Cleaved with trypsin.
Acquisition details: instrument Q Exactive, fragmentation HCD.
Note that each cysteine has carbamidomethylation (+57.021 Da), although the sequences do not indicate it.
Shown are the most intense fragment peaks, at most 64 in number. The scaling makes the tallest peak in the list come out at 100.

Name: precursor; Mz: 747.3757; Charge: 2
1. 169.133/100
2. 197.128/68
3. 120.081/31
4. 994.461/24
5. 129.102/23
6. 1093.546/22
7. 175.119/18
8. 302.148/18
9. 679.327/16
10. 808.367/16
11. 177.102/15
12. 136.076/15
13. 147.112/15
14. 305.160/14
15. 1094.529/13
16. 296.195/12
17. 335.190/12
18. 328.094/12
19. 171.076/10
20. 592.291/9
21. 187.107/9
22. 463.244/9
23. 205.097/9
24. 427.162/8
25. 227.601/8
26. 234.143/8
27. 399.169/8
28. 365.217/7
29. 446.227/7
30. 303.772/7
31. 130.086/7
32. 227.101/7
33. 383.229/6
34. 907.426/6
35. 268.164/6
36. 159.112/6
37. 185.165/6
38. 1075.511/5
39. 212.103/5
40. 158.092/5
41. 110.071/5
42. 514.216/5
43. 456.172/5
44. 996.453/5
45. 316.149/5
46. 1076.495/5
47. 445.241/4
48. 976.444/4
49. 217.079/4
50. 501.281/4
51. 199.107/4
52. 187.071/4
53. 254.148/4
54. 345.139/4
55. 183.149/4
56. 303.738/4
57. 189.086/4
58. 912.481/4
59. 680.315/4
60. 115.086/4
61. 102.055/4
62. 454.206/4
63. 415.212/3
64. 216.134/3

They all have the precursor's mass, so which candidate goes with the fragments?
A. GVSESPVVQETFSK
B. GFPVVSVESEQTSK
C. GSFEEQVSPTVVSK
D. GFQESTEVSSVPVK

Best fit: B
The b and y ions that match come to 2 for A, 12 for B, 2 for C and 2 for D.

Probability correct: 99%
Identified fragments:
ion	m/z
F immonium	120.081
y9	994.461
y1-H2O	129.102
y10	1093.546
b3	302.148
y6	679.327
y7	808.367
a2	177.102
y1	147.112
internal PVV	296.195
y3	335.190
y5	592.291
y4	463.244
b2	205.097
y2	234.143
y4-NH3	446.227
y1-NH3	130.086
internal PVVS	383.229
y8	907.426
y10-H2O	1075.511
internal SVE	316.149
y10-NH3	1076.495
y4-H2O	445.241
y9-H2O	976.444
internal SEQ	345.139
E immonium	102.055
y2-H2O	216.134